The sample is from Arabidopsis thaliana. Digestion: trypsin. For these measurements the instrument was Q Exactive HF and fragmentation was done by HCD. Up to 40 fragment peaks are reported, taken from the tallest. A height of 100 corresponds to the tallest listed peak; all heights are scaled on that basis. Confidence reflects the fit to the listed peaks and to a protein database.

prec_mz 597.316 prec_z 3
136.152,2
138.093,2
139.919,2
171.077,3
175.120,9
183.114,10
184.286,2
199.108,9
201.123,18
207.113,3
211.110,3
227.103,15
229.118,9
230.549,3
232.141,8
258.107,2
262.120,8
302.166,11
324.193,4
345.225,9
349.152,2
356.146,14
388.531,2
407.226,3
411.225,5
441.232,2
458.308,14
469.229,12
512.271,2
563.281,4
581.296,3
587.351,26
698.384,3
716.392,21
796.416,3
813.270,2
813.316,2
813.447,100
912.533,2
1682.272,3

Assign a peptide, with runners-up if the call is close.
EVLSTSFNVPEELLGR (very high)

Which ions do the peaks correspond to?
813.447 is y7; 587.351 is y5; 716.392 is y6; 201.123 is a2; 227.103 is int(PE); 458.308 is y4; 356.146 is int(PEE); 469.229 is int(PEEL); 229.118 is b2; 175.120 is y1; 345.225 is y3; 199.108 is int(PE-CO); 232.141 is y2; 262.120 is int(FN); 411.225 is b4-H2O; 324.193 is b3-H2O; 407.226 is y7++; 211.110 is b2-H2O; 698.384 is y6-H2O; 796.416 is y7-NH3; 349.152 is int(SFN); 512.271 is b5-H2O

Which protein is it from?
Vicilin-like seed storage protein At3g22640 (PAP85, Q9LUJ7), residues 209 to 224 (not unique: other genes encoding it, 2).